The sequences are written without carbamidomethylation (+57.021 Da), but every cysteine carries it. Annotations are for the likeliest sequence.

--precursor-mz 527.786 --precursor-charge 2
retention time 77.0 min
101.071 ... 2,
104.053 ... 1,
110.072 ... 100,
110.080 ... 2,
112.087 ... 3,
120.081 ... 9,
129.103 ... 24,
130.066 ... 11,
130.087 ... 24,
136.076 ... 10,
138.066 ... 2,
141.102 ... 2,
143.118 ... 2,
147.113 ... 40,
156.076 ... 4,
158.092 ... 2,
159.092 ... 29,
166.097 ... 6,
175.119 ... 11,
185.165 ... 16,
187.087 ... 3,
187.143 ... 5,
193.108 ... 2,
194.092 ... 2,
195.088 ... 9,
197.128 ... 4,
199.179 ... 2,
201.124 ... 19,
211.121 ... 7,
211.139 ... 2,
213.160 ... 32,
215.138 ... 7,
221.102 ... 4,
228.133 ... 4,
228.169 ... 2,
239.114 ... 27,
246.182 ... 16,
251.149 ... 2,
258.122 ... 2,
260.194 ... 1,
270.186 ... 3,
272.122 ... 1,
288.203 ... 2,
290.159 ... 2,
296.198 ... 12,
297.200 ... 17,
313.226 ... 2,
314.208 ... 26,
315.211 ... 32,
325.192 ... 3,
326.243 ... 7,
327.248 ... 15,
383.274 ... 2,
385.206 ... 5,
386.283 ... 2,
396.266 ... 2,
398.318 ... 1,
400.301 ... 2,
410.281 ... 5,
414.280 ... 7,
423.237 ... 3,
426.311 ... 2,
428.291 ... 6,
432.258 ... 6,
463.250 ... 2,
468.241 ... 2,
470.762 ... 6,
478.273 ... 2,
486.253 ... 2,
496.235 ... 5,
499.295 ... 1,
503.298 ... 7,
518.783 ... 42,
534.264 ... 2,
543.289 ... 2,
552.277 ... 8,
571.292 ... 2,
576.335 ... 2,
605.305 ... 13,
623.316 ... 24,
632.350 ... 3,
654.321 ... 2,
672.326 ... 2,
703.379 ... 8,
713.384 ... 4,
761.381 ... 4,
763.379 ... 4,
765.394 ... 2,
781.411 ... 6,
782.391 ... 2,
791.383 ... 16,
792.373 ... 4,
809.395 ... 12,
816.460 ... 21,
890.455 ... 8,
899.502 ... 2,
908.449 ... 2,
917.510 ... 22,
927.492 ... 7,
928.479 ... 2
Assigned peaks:
  147.113 y1 +K
  246.182 y2 +V
  432.258 y3 +W
  503.298 y4 +A
  703.379 y6 +AE
  816.460 y7 +L
  917.510 y8 +T
  239.114 b2 +HT
  423.237 b4 +LA
  552.277 b5 +E
  623.316 b6 +A
  809.395 b7 +W
  129.103 y1-18
  130.087 y1-17
  228.169 y2-18
  899.502 y8-18
  221.102 b2-18
  534.264 b5-18
  605.305 b6-18
  791.383 b7-18
  890.455 b8-18
  211.121 a2
  518.783 precursor-18^2
  187.143 TL-28 internal
  197.128 TL-18 internal
  215.138 TL internal
  258.122 AW internal
  272.122 AEA internal
  385.206 LAEA internal
  110.072 imm H
  159.092 imm W
First choice: HTLAEAWVK
Est. probability: 99%
Elemental formula: C49H75N13O13 | Theoretical neutral mass: 1053.5607 Da | Matched intensity: 56% | Backbone bonds with an ion: 8 of 8 | Protein match: 60S ribosomal export protein NMD3 (NMD3, E1BTL9) | Location: 340-348 | Species: Gallus gallus | Measured neutral mass: 1053.557 Da | Order not shown by the fragments: none

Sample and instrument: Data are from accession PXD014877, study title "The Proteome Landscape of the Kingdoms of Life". Sample conditions: organism: Gallus gallus; fraction: high-pH fraction 7. Protease for the digest: trypsin. Instrument and fragmentation method: Q Exactive, HCD.